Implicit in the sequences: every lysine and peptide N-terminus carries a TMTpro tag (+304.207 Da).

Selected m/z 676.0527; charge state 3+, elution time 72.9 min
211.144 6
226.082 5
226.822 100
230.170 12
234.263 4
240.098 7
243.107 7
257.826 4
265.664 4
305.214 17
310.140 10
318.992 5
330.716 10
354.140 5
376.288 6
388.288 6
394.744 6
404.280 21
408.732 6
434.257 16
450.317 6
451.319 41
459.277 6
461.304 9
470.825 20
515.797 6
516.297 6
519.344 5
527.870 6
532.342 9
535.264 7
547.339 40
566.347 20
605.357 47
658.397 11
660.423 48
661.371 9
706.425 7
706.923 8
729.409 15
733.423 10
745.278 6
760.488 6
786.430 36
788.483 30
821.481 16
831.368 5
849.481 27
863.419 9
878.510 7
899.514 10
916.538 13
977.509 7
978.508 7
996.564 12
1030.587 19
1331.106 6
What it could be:
#1 ELLQQNPLGYDK (0.80)
#2 ELLQQNPIGYDK (0.20)
Leucine and isoleucine cannot be told apart here.
Precursor neutral mass: 2025.136 Da
Peak identities, assuming the first:
211.144 6 n/a
226.082 5 n/a
226.822 100 n/a
230.170 12 n/a
234.263 4 n/a
240.098 7 n/a
243.107 7 n/a
257.826 4 n/a
265.664 4 n/a
305.214 17 cleaved tag
310.140 10 n/a
318.992 5 n/a
330.716 10 n/a
354.140 5 n/a
376.288 6 n/a
388.288 6 n/a
394.744 6 n/a
404.280 21 n/a
408.732 6 n/a
434.257 16 b1+
450.317 6 n/a
451.319 41 y1+
459.277 6 n/a
461.304 9 n/a
470.825 20 n/a
515.797 6 n/a
516.297 6 n/a
519.344 5 a2+
527.870 6 n/a
532.342 9 n/a
535.264 7 n/a
547.339 40 b2+
566.347 20 y2+
605.357 47 n/a
658.397 11 n/a
660.423 48 b3+
661.371 9 n/a
706.425 7 n/a
706.923 8 n/a
729.409 15 y3+
733.423 10 n/a
745.278 6 n/a
760.488 6 a4+
786.430 36 y4+
788.483 30 b4+
821.481 16 n/a
831.368 5 n/a
849.481 27 n/a
863.419 9 n/a
878.510 7 n/a
899.514 10 y5+
916.538 13 b5+
977.509 7 n/a
978.508 7 n/a
996.564 12 y6+
1030.587 19 b6+
1331.106 6 n/a

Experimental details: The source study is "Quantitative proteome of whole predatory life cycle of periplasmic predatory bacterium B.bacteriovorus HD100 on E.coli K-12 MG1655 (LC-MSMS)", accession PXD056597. The sample was sourced from Bdellovibrio bacteriovorus HD100. Digestion was done with trypsin. Tandem mass spectra were obtained on Orbitrap Fusion Lumos.